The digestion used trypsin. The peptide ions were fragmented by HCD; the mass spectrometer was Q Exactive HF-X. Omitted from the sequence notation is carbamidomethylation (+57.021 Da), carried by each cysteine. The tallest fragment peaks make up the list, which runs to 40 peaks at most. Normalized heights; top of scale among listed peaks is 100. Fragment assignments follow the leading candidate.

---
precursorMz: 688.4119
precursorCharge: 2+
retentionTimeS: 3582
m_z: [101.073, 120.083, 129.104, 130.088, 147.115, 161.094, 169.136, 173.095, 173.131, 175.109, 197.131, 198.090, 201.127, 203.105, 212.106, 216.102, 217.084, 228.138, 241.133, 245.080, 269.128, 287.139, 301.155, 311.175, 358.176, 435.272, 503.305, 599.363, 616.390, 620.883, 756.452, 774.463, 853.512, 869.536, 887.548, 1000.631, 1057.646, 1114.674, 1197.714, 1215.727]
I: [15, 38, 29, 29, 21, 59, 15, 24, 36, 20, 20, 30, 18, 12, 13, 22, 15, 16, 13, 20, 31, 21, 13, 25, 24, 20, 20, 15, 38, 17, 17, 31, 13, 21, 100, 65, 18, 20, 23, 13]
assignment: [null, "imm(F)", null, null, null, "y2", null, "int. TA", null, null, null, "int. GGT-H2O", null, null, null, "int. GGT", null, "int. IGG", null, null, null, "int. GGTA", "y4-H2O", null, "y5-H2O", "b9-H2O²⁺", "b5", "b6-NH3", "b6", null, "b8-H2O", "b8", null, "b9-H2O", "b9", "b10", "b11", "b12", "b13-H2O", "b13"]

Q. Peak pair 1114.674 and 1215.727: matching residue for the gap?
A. The step is 101.053; threonine (T) has residue mass 101.048 and matches it.

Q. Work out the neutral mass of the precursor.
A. (m/z − 1.00728) × 2 = 1374.809 Da.

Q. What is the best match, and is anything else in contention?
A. KGGFLLGTIIGGTAA (99%)

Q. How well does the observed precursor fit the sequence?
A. Error in ppm: +16.1 (calculated m/z 688.4008).

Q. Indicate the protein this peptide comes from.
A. General stress protein (CKN69_12840, A0A5F0MDC3, Carnobacterium divergens), residues 4 to 18; the same sequence is also encoded elsewhere (other genes: 1).

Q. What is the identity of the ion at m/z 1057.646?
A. You are looking at b11 at m/z 1057.646, which corresponds to the first 11 residues (KGGFLLGTIIG), charge 1+.